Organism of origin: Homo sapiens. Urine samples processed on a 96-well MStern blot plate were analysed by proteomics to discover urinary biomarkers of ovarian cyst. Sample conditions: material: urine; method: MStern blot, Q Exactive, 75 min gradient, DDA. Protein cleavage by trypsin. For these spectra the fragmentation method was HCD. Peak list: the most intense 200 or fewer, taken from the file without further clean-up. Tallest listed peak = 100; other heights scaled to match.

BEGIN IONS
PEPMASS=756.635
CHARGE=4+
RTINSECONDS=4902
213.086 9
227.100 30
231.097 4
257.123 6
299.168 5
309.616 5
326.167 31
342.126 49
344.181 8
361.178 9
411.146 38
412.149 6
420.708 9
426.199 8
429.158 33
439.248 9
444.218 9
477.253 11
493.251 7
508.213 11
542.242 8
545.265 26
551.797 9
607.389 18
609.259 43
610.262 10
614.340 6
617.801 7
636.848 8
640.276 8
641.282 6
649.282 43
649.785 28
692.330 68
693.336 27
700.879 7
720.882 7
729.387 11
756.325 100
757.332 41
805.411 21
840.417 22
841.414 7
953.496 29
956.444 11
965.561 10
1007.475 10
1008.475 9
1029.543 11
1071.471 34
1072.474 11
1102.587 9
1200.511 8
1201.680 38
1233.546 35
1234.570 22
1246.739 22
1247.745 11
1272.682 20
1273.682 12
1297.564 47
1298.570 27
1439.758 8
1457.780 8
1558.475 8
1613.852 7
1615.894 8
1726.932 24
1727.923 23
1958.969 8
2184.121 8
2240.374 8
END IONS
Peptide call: ETLLQDFRVVAQGVGIPEDSIFTM(ox)ADR
Estimated probability: 99%
Next best: nothing close
PTMs: oxidation on M24; Molecular formula: C132H211N35O44S; Intensity explained: 62%; Neutral mass: 3022.511 Da; Order taken from the database: E1-T2, L4-V9, V10-A11, V14-G15, S20-F22, A25-R27
Peak annotations:
- 213.086: b2-H2O
- 227.100: int. PE
- 231.097: b2
- 257.123: int. AQG
- 299.168: int. VAQ
- 326.167: b3-H2O
- 342.126: int. PED
- 344.181: b3
- 361.178: y3
- 426.199: y7-H2O^2+
- 429.158: int. PEDS
- 439.248: b4-H2O
- 444.218: y4-CH4SO
- 493.251: b8-H2O^2+
- 508.213: y4
- 542.242: int. PEDSI
- 545.265: y5-CH4SO
- 551.797: b9^2+
- 609.259: y5
- 610.262: y5 13C
- 636.848: b11^2+
- 640.276: y11-H2O^2+
- 649.282: y11^2+
- 649.785: y11^2+ 13C
- 692.330: y6-CH4SO
- 693.336: y6-CH4SO 13C
- 700.879: b12^2+
- 720.882: b13-NH3^2+
- 729.387: b13^2+
- 805.411: y7-CH4SO
- 956.444: y8
- 1007.475: y9-CH4SO
- 1008.475: y9-CH4SO 13C
- 1071.471: y9
- 1072.474: y9 13C
- 1102.587: b9
- 1200.511: y10
- 1272.682: b11
- 1273.682: b11 13C
- 1297.564: y11
- 1298.570: y11 13C
- 1439.758: b13-H2O
- 1457.780: b13
- 1613.852: b15
- 1726.932: b16
- 1727.923: b16 13C